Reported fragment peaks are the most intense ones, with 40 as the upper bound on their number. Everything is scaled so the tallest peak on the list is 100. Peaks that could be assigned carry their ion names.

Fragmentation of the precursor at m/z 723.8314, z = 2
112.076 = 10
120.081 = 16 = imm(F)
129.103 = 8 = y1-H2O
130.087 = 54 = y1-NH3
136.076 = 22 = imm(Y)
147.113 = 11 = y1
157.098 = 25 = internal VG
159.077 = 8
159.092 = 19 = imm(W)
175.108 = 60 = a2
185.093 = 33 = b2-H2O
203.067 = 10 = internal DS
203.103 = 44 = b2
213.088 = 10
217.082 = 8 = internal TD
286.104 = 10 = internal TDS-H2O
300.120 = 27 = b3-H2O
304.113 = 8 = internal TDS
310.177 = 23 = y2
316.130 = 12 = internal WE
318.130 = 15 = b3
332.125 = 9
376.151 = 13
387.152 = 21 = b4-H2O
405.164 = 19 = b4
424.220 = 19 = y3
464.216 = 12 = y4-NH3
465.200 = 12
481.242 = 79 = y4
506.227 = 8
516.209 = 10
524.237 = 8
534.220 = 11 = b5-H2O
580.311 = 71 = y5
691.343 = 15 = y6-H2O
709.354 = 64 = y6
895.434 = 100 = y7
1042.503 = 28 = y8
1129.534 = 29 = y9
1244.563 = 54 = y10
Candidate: TTDSFWEVGNYK
Match confidence: firm, 99%
Not ruled out: none in contention
Chemical formula: C66H91N15O22
Mass error: +1.3 ppm
Backbone bonds with an ion: 10 of 11
Order not fixed by the main ion series: none

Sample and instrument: In terms of species, the sample is from Homo sapiens. Fragmentation was done with HCD.